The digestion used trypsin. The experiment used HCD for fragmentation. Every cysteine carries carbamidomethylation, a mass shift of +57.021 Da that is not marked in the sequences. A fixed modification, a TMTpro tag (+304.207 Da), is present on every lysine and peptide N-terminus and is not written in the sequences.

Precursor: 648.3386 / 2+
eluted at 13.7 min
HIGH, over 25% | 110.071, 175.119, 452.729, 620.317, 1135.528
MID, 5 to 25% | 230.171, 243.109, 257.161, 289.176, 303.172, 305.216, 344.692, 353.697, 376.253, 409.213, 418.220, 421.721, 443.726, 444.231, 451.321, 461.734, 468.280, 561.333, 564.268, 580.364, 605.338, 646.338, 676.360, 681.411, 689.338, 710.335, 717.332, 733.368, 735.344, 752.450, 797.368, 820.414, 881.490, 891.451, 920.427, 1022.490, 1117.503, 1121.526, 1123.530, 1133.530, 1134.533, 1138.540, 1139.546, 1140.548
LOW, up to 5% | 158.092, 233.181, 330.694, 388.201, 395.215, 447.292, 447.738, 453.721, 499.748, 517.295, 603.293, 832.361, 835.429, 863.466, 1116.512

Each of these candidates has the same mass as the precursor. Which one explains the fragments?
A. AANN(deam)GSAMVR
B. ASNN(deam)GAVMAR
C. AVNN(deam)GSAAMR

Answer: A

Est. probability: 99%
Assigned peaks: 620.317 = y6 | 175.119 = y1 | 735.344 = y7 | 676.360 = b4 | 717.332 = y7-H2O | 891.451 = b7 | 376.253 = b1 | 305.216 = cleaved tag | 257.161 = y2-NH3 | 920.427 = y9 | 561.333 = b3 | 1022.490 = b8 | 820.414 = b6 | 603.293 = y6-NH3 | 447.292 = b2 | 388.201 = y3-NH3 | 158.092 = y1-NH3 | 832.361 = y8-NH3